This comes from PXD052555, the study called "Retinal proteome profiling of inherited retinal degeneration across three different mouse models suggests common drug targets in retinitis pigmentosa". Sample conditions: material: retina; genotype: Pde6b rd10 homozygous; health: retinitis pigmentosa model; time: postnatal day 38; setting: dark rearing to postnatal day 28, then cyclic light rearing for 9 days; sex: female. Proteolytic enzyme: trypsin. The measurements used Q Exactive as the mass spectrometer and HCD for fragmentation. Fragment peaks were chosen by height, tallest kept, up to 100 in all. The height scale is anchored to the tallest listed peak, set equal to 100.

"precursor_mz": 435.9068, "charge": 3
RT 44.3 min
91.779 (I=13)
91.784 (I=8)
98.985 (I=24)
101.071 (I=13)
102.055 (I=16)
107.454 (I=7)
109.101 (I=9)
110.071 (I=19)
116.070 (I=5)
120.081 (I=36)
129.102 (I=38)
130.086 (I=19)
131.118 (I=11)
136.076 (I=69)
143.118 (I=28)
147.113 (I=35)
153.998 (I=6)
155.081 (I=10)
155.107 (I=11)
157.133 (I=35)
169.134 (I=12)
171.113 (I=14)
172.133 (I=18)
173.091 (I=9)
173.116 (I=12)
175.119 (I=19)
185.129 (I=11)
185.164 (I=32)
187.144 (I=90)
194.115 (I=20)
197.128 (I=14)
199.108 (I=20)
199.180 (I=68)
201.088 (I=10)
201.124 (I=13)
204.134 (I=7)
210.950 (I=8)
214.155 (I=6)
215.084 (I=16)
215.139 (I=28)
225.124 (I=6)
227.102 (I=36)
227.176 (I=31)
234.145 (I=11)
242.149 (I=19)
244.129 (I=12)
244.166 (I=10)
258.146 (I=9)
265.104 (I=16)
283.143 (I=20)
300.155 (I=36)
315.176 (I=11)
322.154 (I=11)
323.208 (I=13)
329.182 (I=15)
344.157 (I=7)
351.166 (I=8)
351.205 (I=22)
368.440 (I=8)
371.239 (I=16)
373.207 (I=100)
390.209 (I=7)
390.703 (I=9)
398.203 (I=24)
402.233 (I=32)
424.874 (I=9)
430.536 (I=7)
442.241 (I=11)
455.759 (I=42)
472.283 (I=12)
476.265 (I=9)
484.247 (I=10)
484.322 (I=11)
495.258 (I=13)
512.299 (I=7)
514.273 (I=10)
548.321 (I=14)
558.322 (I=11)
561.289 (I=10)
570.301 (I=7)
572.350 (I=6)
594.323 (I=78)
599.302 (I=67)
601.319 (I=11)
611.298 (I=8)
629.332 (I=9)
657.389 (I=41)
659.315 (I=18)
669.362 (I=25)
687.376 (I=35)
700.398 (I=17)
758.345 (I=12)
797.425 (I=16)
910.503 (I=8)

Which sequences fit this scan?
KDPGPVIPEPEK 99%

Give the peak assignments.
- y3, 373.207
- b6, 594.323
- y5, 599.302
- y1-H2O, 129.102
- y5++, 300.155
- b2-NH3, 227.102
- y1, 147.113
- b4, 398.203
- y1-NH3, 130.086
- immonium E, 102.055
- b5, 495.258
- b2, 244.129
- y2-H2O, 258.146

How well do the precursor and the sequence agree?
The theoretical value, m/z 435.9065, yields a relative error of +0.7 ppm.

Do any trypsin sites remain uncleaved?
The count is 1, after K1.

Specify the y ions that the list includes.
y1, y3 and y5.